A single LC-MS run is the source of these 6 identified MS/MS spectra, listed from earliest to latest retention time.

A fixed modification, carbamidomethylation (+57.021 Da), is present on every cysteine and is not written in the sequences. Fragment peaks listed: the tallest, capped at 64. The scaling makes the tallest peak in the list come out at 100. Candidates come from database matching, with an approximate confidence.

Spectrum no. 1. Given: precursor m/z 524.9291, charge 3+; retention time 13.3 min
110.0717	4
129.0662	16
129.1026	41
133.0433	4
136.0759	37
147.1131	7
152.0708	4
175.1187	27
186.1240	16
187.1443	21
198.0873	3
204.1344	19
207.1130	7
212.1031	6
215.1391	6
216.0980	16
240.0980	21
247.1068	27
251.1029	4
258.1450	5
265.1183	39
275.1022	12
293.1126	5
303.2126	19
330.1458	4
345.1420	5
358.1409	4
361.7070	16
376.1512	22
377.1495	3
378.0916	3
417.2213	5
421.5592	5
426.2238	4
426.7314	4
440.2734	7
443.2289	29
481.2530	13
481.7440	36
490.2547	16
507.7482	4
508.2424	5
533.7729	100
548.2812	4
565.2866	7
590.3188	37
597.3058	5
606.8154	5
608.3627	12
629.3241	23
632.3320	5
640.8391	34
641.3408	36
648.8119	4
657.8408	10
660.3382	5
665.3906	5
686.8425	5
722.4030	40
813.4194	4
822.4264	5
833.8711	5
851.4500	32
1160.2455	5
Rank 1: EYTLSQEGGPAHKR 99%
PTMs: none | Chemical formula: C67H105N21O23 | Monoisotopic mass: 1571.7692 Da | Explained intensity: 66% | Bond coverage: 11 of 13 | Protein: Interferon-inducible double-stranded RNA-dependent protein kinase activator A (PRKRA, O75569) | Observed mass: 1571.765 Da | Residues whose order the peaks leave open: E1-Y2, P10-A11
Fragment matches:
y1	175.1187
y2	303.2126
y3	440.2734
y5	608.3627
y6	665.3906
y7	722.4030
y7^2	361.7070
y8	851.4500
y8^2	426.2238
y9^2	490.2547
y10^2	533.7729
y11^2	590.3188
y12^2	640.8391
b2	293.1126
y8-18^2	417.2213
y9-18^2	481.2530
y9-17^2	481.7440
y12-17^2	632.3320
b2-18	275.1022
b3-18	376.1512
a2	265.1183
int(TL-28)	187.1443
int(SQ-18)	198.0873
int(GGP)	212.1031
int(TL)	215.1391
int(SQ)	216.0980
int(SQE)	345.1420
immonium H	110.0717
immonium Y	136.0759
y12^2 13C	641.3408

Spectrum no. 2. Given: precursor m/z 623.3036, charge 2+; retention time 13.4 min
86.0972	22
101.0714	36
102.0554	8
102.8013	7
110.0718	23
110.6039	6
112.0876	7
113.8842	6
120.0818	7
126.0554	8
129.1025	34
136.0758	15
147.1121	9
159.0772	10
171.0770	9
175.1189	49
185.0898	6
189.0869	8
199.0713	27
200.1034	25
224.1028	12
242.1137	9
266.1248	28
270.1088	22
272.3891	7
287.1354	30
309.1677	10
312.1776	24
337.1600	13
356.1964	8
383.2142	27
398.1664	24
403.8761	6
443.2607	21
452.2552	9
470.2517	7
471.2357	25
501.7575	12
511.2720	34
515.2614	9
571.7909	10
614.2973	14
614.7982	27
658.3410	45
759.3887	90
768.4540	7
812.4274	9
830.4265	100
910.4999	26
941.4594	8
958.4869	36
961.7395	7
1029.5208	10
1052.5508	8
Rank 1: ESAQATFQAHR 99%
PTMs: none | Chemical formula: C52H80N18O18 | Monoisotopic mass: 1244.5898 Da | Explained intensity: 67% | Bond coverage: 9 of 10 | Protein: Arfaptin-2 (ARFIP2, P53365) | Observed mass: 1244.593 Da | Residues whose order the peaks leave open: E1-S2
Fragment matches:
y1	175.1189
y2	312.1776
y3	383.2142
y4	511.2720
y5	658.3410
y6	759.3887
y7	830.4265
y8	958.4869
y9	1029.5208
y9^2	515.2614
y8-17	941.4594
y8-17^2	471.2357
b2-18	199.0713
b3-18	270.1088
b4-18	398.1664
a1	102.0554
a2	189.0869
precursor-18^2	614.2973
int(SA)	159.0772
int(AQ)	200.1034
int(SAQ)	287.1354
int(QAH)	337.1600
immonium Q	101.0714
immonium H	110.0718
immonium R-17	112.0876
immonium F	120.0818

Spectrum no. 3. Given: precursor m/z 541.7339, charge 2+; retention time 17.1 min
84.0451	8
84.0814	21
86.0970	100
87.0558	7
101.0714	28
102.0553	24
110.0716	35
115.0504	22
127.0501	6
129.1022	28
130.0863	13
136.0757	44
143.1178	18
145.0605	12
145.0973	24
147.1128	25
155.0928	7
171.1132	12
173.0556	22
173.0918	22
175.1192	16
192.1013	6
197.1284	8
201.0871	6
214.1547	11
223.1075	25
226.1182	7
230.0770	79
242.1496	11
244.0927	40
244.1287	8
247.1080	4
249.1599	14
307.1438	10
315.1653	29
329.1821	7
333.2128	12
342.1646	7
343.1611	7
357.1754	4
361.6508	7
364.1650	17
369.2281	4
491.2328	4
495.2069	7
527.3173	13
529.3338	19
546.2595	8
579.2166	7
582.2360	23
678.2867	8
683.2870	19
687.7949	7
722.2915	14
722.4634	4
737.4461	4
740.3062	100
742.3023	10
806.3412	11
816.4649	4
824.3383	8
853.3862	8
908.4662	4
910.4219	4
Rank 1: N[Deamidated]GGLGTSMGCK 99%
PTMs: deamidation on N1 | Chemical formula: C41H71N13O17S2 | Monoisotopic mass: 1081.4532 Da | Explained intensity: 55% | Bond coverage: 9 of 10 | Protein: UTP--glucose-1-phosphate uridylyltransferase (UGP2, Q16851) | Observed mass: 1081.453 Da | Residues whose order the peaks leave open: N1-G2
Fragment matches:
y1	147.1128
y2	307.1438
y3	364.1650
y4	495.2069
y5	582.2360
y6	683.2870
y7	740.3062
y8	853.3862
b2	173.0556
b3	230.0770
b4	343.1611
y1-18	129.1022
y1-17	130.0863
y7-18	722.2915
y7-18^2	361.6508
a2	145.0605
a4	315.1653
int(GG-28)	87.0558
int(GG)	115.0504
int(GL-28)	143.1178
int(GL)	171.1132
int(GLGT)	329.1821
immonium K-17	84.0814
immonium L/I	86.0970

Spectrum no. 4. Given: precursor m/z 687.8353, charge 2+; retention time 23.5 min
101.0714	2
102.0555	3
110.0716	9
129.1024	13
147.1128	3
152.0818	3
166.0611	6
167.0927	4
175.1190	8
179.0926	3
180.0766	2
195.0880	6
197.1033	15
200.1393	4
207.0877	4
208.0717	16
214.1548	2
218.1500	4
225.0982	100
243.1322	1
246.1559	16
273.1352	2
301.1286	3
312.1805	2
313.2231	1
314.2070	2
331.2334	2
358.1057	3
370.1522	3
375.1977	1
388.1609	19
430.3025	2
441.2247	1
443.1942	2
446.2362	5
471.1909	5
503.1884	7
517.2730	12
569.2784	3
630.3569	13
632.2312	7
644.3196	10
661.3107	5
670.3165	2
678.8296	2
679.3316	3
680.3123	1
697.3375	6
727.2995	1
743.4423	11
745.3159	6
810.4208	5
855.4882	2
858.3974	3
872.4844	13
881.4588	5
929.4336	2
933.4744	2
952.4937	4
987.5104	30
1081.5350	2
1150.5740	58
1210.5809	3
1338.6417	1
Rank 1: SHYDELLAAEAR 99%
PTMs: none | Chemical formula: C59H91N17O21 | Monoisotopic mass: 1373.6575 Da | Explained intensity: 74% | Bond coverage: 11 of 11 | Protein: Staphylococcal nuclease domain-containing protein 1 (SND1, Q7KZF4) | Observed mass: 1373.656 Da | Residues whose order the peaks leave open: none
Fragment matches:
y1	175.1190
y2	246.1559
y3	375.1977
y4	446.2362
y5	517.2730
y6	630.3569
y7	743.4423
y8	872.4844
y9	987.5104
y10	1150.5740
y11^2	644.3196
b2	225.0982
b3	388.1609
b4	503.1884
b5	632.2312
b6	745.3159
b7	858.3974
b8	929.4336
b2-18	207.0877
b3-18	370.1522
b6-18	727.2995
a2	197.1033
precursor-18^2	678.8296
int(EL)	243.1322
int(HY-28)	273.1352
int(HY)	301.1286
immonium E	102.0555
immonium H	110.0716
precursor-18^2 13C	679.3316

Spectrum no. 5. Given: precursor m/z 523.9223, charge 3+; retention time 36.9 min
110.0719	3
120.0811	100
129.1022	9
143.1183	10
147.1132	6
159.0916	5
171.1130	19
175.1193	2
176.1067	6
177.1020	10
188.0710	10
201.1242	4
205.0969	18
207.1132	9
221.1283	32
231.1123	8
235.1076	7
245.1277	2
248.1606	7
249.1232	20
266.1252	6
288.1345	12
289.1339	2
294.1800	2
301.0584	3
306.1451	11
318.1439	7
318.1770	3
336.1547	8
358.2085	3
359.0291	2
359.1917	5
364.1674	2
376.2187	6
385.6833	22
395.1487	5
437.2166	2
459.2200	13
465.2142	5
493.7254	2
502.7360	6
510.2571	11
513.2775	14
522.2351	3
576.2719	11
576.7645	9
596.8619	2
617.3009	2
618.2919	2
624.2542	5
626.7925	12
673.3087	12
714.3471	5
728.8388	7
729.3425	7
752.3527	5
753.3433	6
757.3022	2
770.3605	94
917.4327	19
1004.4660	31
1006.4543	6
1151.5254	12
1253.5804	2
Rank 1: LGFTFSFPCHQTK 99%
PTMs: only the fixed ones | Chemical formula: C73H104N18O19S | Monoisotopic mass: 1568.7446 Da | Explained intensity: 87% | Bond coverage: 12 of 12 | Protein: Hexokinase-2 (HK2, P52789) | Observed mass: 1568.745 Da | Residues whose order the peaks leave open: none
Fragment matches:
y1	147.1132
y2	248.1606
y3	376.2187
y4	513.2775
y5	673.3087
y6	770.3605
y6^2	385.6833
y7	917.4327
y7^2	459.2200
y8	1004.4660
y8^2	502.7360
y9	1151.5254
y9^2	576.2719
y10^2	626.7925
y12^2	728.8388
b2	171.1130
b3	318.1770
y1-18	129.1022
y3-18	358.2085
y3-17	359.1917
y6-18	752.3527
y6-17	753.3433
y8-18^2	493.7254
a2	143.1183
int(GF-28)	177.1020
int(GF)	205.0969
int(FS-28)	207.1132
int(FT-28)	221.1283
int(FT-18)	231.1123
int(FS)	235.1076
int(FP)	245.1277
int(FT)	249.1232
int(HQ)	266.1252
int(GFT-18)	288.1345
int(GFT)	306.1451
int(TFS-18)	318.1439
int(TFS)	336.1547
int(PCH)	395.1487
int(PCHQT)	624.2542
immonium H	110.0719
immonium F	120.0811
y12^2 13C	729.3425

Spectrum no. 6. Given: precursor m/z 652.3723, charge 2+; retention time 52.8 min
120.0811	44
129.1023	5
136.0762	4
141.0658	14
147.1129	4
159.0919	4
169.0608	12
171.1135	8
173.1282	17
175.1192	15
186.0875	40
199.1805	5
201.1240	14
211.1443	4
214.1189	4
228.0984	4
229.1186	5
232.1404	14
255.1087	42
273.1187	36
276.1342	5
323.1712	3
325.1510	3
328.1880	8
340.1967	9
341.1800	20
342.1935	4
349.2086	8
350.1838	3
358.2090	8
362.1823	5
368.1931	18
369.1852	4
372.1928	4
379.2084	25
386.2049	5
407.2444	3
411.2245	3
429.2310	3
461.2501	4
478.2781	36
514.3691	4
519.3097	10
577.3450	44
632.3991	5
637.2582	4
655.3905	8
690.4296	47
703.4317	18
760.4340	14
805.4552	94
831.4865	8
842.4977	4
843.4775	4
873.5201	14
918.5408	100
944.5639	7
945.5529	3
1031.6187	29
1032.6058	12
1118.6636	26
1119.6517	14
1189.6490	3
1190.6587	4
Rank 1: ANSLLDLVVFGR 99%
PTMs: none | Chemical formula: C59H98N16O17 | Monoisotopic mass: 1302.7296 Da | Explained intensity: 73% | Bond coverage: 10 of 11 | Protein: Succinate dehydrogenase [ubiquinone] flavoprotein subunit, mitochondrial (SDHA, P31040) | Observed mass: 1302.730 Da | Residues whose order the peaks leave open: A1-N2
Fragment matches:
y1	175.1192
y2	232.1404
y3	379.2084
y4	478.2781
y5	577.3450
y6	690.4296
y7	805.4552
y8	918.5408
y9	1031.6187
y10	1118.6636
b2	186.0875
b3	273.1187
b4	386.2049
y3-17	362.1823
y4-17	461.2501
b2-17	169.0608
b3-18	255.1087
b4-18	368.1931
a4	358.2090
int(SL-28)	173.1282
int(SL)	201.1240
int(LD)	229.1186
int(DLV)	328.1880
int(SLLD)	429.2310
immonium F	120.0811
Likely co-fragmented peptide: IGTSALMDLLLR, charge 2, m/z 651.88; its peaks: b2 171.1135, y4 514.3691, y6 760.4340, y7 873.5201, y8 944.5639

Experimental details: The sample is from Homo sapiens. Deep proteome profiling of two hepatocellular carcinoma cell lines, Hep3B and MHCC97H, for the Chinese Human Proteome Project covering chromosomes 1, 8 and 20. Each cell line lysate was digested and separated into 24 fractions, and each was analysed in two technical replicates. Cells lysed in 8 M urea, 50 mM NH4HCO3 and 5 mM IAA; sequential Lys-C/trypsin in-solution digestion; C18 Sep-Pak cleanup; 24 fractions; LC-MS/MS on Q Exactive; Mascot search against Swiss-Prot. Conditions of this sample: run type: fraction series; strain: Hep3B; material: cells; health: hepatocellular carcinoma; method: Q Exactive, data-dependent LC-MS/MS; fraction: fraction 20. Ion dissociation was performed by HCD.